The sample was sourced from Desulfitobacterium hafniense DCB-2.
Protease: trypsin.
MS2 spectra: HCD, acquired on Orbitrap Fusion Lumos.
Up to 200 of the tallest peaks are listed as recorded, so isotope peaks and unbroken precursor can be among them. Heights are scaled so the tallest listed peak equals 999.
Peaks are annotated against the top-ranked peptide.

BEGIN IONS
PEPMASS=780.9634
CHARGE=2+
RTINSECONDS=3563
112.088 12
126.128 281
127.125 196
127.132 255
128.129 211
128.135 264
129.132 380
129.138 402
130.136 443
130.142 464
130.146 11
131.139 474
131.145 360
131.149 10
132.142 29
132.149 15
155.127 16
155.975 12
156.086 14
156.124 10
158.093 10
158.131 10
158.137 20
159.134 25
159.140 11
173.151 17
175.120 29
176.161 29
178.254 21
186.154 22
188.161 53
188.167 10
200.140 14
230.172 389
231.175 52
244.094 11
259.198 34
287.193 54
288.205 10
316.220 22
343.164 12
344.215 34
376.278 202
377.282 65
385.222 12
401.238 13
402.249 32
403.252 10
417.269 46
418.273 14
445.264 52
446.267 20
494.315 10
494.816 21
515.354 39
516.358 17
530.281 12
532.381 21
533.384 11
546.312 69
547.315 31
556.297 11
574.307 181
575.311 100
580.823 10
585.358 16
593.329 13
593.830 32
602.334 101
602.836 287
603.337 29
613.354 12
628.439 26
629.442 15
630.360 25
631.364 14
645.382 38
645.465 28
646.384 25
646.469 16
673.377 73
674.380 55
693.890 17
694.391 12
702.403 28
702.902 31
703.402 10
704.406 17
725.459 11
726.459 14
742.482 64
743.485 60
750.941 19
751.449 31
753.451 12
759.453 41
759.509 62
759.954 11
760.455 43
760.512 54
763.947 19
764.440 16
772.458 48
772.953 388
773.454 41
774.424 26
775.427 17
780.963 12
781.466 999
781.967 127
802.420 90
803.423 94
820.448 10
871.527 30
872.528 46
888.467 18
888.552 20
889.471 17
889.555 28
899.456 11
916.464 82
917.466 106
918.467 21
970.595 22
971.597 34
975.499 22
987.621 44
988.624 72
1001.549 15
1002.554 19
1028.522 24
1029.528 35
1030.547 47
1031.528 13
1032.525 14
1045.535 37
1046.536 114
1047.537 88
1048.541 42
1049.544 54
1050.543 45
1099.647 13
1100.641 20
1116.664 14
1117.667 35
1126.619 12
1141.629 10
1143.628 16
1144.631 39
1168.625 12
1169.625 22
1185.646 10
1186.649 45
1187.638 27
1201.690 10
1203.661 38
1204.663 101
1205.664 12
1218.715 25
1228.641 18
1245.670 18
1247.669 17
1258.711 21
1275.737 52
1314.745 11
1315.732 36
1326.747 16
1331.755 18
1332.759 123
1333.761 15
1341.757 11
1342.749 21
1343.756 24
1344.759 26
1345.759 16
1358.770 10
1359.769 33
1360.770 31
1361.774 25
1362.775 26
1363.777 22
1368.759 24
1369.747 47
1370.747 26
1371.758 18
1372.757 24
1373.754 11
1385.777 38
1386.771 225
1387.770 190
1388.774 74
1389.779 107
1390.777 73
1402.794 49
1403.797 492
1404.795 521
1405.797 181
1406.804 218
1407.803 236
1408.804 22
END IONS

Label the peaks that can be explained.
376.28,y1 +K[+229.1629]
532.38,y2 +R
645.47,y3 +L
759.51,y4 +N
888.55,y5 +E
987.62,y6 +V
494.32,y6++
1116.66,y7 +E
287.19,b1 +[+229.1629]-G
344.22,b2 +G
445.26,b3 +T
574.31,b4 +E
673.38,b5 +V
802.42,b6 +E
916.46,b7 +N
1185.65,b9 +LR
593.33,b9++
515.35,y2-NH3
628.44,y3-NH3
742.48,y4-NH3
871.53,y5-NH3
970.60,y6-NH3
1099.65,y7-NH3
556.30,b4-H2O
1168.63,b9-NH3
259.20,a1
316.22,a2
417.27,a3
546.31,a4
645.38,a5
774.42,a6
888.47,a7
772.46,prec-NH3++
780.96,prec++
112.09,immonium R-NH3
230.17,tag ion
126.13,tag reporter
127.13,tag reporter
127.13,tag reporter
128.13,tag reporter
128.14,tag reporter
129.13,tag reporter
129.14,tag reporter
130.14,tag reporter
130.14,tag reporter
130.15,tag reporter
131.14,tag reporter
131.15,tag reporter
131.15,tag reporter
132.14,tag reporter iso1
132.15,tag reporter iso1
231.18,tag ion iso1
377.28,y1 iso1
418.27,a3 iso1
446.27,b3 iso1
516.36,y2-NH3 iso1
533.38,y2 iso1
547.32,a4 iso1
575.31,b4 iso1
629.44,y3-NH3 iso1
646.38,a5 iso1
646.47,y3 iso1
674.38,b5 iso1
743.49,y4-NH3 iso1
760.51,y4 iso1
775.43,a6 iso1
803.42,b6 iso1
889.47,a7 iso1

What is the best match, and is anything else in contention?
[+229.1629]-GGTEVENLRK[+229.1629]
Match confidence: 99%

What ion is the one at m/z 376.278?
You are looking at y1 at m/z 376.278, which corresponds to the last residue (K), charge 1+.

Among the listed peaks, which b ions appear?
b1, b2, b3, b4, b5, b6, b7 and b9.

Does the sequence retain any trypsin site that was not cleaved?
The count is 1, after R9.

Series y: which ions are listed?
y1, y2, y3, y4, y5, y6 and y7.